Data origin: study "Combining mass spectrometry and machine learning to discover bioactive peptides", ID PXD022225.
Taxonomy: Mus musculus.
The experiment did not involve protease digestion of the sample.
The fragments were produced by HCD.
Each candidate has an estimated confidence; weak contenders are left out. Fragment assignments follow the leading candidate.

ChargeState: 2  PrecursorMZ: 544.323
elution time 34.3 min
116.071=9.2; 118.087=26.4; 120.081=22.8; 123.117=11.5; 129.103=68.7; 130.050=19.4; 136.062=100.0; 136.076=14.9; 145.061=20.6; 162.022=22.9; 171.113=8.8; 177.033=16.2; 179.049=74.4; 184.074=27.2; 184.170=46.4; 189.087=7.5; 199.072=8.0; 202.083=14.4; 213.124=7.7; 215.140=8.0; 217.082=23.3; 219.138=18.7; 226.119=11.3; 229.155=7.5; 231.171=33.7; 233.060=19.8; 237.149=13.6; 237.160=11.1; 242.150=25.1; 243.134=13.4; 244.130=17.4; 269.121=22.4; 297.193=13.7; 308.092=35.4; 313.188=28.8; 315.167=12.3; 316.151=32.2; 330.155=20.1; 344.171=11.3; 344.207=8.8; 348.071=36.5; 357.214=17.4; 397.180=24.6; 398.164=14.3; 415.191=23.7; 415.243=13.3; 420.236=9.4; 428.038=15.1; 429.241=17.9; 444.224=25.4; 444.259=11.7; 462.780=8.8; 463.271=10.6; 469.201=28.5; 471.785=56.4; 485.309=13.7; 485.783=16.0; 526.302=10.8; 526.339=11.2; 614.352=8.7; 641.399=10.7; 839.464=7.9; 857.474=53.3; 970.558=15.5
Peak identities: y1+ (118.087) | b2-H2O+ (226.119) | y2+ (231.171) | b2+ (244.130) | b3+ (357.214) | b8-H2O++ (420.236) | b8++ (429.241) | b4+ (485.309) | b9++ (485.783) | b6+ (641.399) | b8-H2O+ (839.464) | b8+ (857.474) | b9+ (970.558)
Ranked matches:
1. KDIKGVSEIV (confidence 0.99)
Modifications: none
Theoretical neutral mass: 1086.6285 Da
Explained intensity: 18%
Cleavages seen: 6 of 9
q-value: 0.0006
Protein: Fatty acid-binding protein, liver (Fabp1, P12710)
Residues the ladder does not order: K1-D2, G5-V6, S7-E8